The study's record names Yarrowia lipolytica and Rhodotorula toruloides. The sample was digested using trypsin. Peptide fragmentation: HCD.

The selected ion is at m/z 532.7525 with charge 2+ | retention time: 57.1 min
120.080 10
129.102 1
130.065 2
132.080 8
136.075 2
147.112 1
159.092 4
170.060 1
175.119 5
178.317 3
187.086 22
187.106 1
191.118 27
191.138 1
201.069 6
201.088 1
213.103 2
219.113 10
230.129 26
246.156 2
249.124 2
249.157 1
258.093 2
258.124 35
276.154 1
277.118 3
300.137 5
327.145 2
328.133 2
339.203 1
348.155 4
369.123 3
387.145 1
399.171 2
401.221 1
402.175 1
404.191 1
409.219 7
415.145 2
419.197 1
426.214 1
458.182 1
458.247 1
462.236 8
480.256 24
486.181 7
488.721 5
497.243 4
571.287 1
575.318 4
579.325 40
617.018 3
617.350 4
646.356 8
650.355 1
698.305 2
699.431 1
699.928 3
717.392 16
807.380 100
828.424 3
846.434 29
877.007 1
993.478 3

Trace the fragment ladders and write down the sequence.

The neutral mass of the precursor (m/z 532.7525, 2+) is 1063.490 Da.

Stepping through the y ions from the C-terminus, beginning from water plus a proton (19.018):
y1 175.119: +156.101 = R
y2 246.156: +71.037 = A
y3 409.219: +163.063 = Y
y4 480.256: +71.037 = A
y5 579.325: +99.069 = V
y6 807.380: +228.055 = C(+125.05)
Whole peptide (MH+) minus the last y ion: 257.12 = a gap consistent with A + W, or E + K, or E + Q

The b series is read from the N-terminus and starts from a proton (1.007):
b2 258.124: +257.117 = a gap consistent with A + W, or E + Q
b3 486.181: +228.057 = C(+125.05)

Reading, N- to C-terminus: <gap 257.117>C[+125.0477]VAYAR (unresolved stretches are given as masses).

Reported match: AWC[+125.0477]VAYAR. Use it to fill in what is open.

257.117 Da is AW, whose residues add up to 257.116.
The whole peptide comes to 1063.491 Da, against 1063.490 measured.

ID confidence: high, 99%
Interpreted peaks: immonium Y = 136.075; immonium W = 159.092; y1 = 175.119; a2 = 230.129; y2 = 246.156; b2 = 258.124; int(C[+125.0477]V-CO) = 300.137; int(C[+125.0477]V) = 328.133; int(WC[+125.0477]-CO) = 387.145; int(C[+125.0477]VA) = 399.171; y6 2+ = 404.191; y3 = 409.219; int(WC[+125.0477]) = 415.145; a3 = 458.182; y4 = 480.256; b3 = 486.181; y7-NH3 2+ = 488.721; y5 = 579.325; y6 = 807.380
Likely interfering peptide: AFEAAIWEK, charge 2, m/z 532.77; its peaks: y1 = 147.112; b2 = 219.113; y2 = 276.154; b3 = 348.155; y3 = 462.236; y4 = 575.318; y5 = 646.356; y6 = 717.392; y7 = 846.434